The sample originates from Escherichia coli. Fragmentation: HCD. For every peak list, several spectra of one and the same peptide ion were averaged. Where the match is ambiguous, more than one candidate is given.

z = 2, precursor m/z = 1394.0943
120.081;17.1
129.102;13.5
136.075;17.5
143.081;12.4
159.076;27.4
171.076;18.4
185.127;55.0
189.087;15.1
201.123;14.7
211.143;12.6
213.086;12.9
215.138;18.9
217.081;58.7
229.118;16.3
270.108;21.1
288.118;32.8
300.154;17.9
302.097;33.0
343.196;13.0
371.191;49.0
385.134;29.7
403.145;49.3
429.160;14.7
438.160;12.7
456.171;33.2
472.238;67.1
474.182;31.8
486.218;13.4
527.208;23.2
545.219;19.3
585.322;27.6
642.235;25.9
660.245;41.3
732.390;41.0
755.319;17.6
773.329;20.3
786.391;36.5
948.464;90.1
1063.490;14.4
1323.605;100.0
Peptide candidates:
- TDADAADLITSDC(+57.02)DPYDSEFITGER(+10.01) - near certain
Modifications: carbamidomethylation on C13 and a heavy SILAC label on R25; Monoisotopic mass: 2786.1740 Da; Explained intensity: 89%; Residues whose order the peaks leave open: T1-D2, I9-D14, P15-Y16, S18-E19, G23-E24
Fragment ions:
120.081;17.1 (immonium F)
129.102;13.5 (unassigned)
136.075;17.5 (immonium Y)
143.081;12.4 (int(AA))
159.076;27.4 (int(TG))
171.076;18.4 (unassigned)
185.127;55.0 (y1)
189.087;15.1 (a2)
201.123;14.7 (int(DL-CO))
211.143;12.6 (unassigned)
213.086;12.9 (int(DP))
215.138;18.9 (int(IT))
217.081;58.7 (b2)
229.118;16.3 (int(DL))
270.108;21.1 (b3-H2O)
288.118;32.8 (b3)
300.154;17.9 (int(ADL))
302.097;33.0 (int(DAD))
343.196;13.0 (unassigned)
371.191;49.0 (y3)
385.134;29.7 (b4-H2O)
403.145;49.3 (b4)
429.160;14.7 (unassigned)
438.160;12.7 (unassigned)
456.171;33.2 (b5-H2O)
472.238;67.1 (y4)
474.182;31.8 (b5)
486.218;13.4 (unassigned)
527.208;23.2 (b6-H2O)
545.219;19.3 (b6)
585.322;27.6 (y5)
642.235;25.9 (b7-H2O)
660.245;41.3 (b7)
732.390;41.0 (y6)
755.319;17.6 (b8-H2O)
773.329;20.3 (b8)
786.391;36.5 (unassigned)
948.464;90.1 (y8)
1063.490;14.4 (y9)
1323.605;100.0 (y11)